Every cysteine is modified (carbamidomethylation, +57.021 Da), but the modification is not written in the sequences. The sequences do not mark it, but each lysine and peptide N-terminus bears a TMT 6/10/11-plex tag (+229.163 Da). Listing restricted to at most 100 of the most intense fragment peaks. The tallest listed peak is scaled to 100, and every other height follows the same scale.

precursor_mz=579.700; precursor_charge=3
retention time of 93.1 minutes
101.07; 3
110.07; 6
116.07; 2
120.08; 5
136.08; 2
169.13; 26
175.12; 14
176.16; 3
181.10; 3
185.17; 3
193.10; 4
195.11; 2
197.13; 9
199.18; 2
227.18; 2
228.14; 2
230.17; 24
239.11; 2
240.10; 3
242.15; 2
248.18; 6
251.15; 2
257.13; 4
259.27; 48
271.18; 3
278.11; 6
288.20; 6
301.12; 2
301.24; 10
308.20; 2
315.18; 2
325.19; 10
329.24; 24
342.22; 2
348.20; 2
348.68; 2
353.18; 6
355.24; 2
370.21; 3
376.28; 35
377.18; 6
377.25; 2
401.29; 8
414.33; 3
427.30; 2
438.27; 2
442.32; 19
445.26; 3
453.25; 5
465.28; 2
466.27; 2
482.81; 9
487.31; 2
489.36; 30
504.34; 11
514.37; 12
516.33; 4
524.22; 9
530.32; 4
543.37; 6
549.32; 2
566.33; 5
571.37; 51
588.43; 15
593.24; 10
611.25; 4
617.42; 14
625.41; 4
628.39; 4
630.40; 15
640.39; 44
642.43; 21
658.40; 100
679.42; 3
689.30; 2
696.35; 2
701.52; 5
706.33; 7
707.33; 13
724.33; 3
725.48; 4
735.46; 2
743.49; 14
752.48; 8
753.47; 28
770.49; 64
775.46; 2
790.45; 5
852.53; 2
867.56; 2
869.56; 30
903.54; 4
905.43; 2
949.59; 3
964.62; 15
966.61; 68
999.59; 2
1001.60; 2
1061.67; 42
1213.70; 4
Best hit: VIESIPVQQLLIR
Chance of being right: 0.99
Modifications: only the fixed ones; Calculated mass: 1736.0763 Da; Intensity explained: 60%; From protein: UPF0053 protein YugS (yugS, O05241); Protein positions: 291-303
Matched peaks:
y1 175.12
y2 288.20
y3 401.29
y4 514.37
y5 642.43
y6 770.49
y7 869.56
y8 966.61
b1 329.24
b2 442.32
b3 571.37
b4 658.40
y2-NH3 271.18
y5-NH3 625.41
y7-NH3 852.53
b4-H2O 640.39
b5-H2O 753.47
b7-H2O 949.59
a1 301.24
a2 414.33
a3 543.37
a4 630.40
int PV-CO 169.13
int PV 197.13
int LL-CO 199.18
int LL 227.18
int VQ 228.14
int QL 242.15
int QQ 257.13
int PVQ 325.19
int QLL 355.24
int QQL 370.21
int IPVQ 438.27
int PVQQ 453.25
int PVQQL 566.33
int PVQQLL 679.42
Imm-Q 101.07
intact tag 230.17

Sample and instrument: The sample was obtained from Bacillus subtilis PY79. The sample: strain: PY79; material: mature spores; extract: high pH reversed-phase peptide fraction; fraction: 6. Enzyme used for proteolysis: trypsin. Mass spectrometer: Orbitrap Fusion.